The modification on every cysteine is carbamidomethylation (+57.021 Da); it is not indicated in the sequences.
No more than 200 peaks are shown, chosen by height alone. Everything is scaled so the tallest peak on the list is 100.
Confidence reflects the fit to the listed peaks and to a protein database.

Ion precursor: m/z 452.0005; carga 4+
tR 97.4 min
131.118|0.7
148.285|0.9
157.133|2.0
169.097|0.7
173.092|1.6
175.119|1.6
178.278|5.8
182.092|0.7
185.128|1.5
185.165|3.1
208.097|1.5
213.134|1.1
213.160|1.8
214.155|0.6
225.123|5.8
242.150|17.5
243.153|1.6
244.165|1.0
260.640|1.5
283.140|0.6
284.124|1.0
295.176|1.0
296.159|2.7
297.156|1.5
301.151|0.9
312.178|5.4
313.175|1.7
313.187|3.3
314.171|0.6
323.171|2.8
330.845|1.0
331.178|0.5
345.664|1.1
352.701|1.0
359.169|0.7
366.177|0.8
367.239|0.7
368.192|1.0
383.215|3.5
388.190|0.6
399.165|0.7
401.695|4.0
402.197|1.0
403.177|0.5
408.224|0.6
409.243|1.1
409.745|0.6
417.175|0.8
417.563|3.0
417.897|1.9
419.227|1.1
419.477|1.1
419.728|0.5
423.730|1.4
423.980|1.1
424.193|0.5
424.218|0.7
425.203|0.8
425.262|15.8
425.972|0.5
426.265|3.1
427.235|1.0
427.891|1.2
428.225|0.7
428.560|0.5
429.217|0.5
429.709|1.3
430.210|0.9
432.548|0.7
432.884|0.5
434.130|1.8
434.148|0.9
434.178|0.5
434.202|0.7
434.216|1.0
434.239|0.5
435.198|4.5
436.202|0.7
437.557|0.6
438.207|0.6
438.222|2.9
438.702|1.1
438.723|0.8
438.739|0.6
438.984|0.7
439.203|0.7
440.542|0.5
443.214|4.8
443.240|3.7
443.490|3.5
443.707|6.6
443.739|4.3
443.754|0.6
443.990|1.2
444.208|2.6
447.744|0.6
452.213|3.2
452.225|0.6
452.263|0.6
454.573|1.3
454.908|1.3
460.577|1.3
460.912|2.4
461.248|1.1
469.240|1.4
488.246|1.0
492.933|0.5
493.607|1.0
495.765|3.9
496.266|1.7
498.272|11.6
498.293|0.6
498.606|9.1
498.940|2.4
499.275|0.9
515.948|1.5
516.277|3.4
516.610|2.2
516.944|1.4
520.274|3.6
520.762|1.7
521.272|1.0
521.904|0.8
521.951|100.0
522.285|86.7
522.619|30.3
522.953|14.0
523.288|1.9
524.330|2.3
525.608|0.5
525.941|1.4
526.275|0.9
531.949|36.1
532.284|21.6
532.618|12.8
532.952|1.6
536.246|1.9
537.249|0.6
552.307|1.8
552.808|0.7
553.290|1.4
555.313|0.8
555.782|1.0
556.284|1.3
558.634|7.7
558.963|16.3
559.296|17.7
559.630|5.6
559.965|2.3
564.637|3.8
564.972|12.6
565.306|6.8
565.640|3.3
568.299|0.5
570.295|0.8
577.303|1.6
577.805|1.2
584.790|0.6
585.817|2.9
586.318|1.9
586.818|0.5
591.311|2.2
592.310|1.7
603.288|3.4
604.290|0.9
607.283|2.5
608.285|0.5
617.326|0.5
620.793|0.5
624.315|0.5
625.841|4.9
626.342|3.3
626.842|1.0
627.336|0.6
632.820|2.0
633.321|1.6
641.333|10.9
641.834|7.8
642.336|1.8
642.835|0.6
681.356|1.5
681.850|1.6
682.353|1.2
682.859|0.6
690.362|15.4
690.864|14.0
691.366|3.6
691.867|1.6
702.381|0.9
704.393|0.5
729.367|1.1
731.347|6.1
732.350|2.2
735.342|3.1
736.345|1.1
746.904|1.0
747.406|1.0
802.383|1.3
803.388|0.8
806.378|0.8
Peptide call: LQALEFLHSNQVIHR 99%
PTMs: none
Matched intensity: 57%
Protein: Serine/threonine-protein kinase PAK 1 (Pak1, O88643)
Position in protein: 374-388
Neutral mass: 1803.973 Da
Residues whose order the peaks leave open: S9-N10
Matched peaks:
157.133: internal AL-CO
175.119: y1
185.128: internal AL
185.165: internal VI-CO
213.134: y3++
213.160: internal VI
214.155: a2
225.123: b2-NH3
242.150: b2
243.153: b2 isotope
295.176: b3-H2O
296.159: b3-NH3
312.178: y2
313.187: b3
314.171: internal ALE
330.845: y8+++
331.178: y8+++ isotope
409.243: b4-NH3
417.563: y10+++
417.897: y10+++ isotope
423.730: y14++++
423.980: y14++++ isotope
425.262: y3
426.265: y3 isotope
427.235: y7++
447.744: p-NH3++++
452.225: internal LHSN
460.577: y11+++
495.765: y8++
496.266: y8++ isotope
498.272: y12+++
498.606: y12+++ isotope
498.940: y12+++ 2nd isotope
499.275: y12+++ 3rd isotope
521.951: y13+++
522.285: y13+++ isotope
522.619: y13+++ 2nd isotope
522.953: y13+++ 3rd isotope
524.330: y4
552.307: y9++
552.808: y9++ isotope
555.313: b5
564.637: y14+++
568.299: b10-H2O++
577.303: b10++
577.805: b10++ isotope
617.326: y10-NH3++
625.841: y10++
626.342: y10++ isotope
626.842: y10++ 2nd isotope
632.820: b11-NH3++
633.321: b11-NH3++ isotope
641.333: b11++
641.834: b11++ isotope
642.336: b11++ 2nd isotope
642.835: b11++ 3rd isotope
681.356: y11-H2O++
690.362: y11++
690.864: y11++ isotope
691.366: y11++ 2nd isotope
691.867: y11++ 3rd isotope
702.381: b6
746.904: y12++
747.406: y12++ isotope

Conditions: Material from Mus musculus was analysed. Experimental condition: material: hippocampal synaptosomes; treatment: DSSO cross-linking. The peptides come from proteins digested with trypsin. Run on LTQ Orbitrap, fragmented with CID.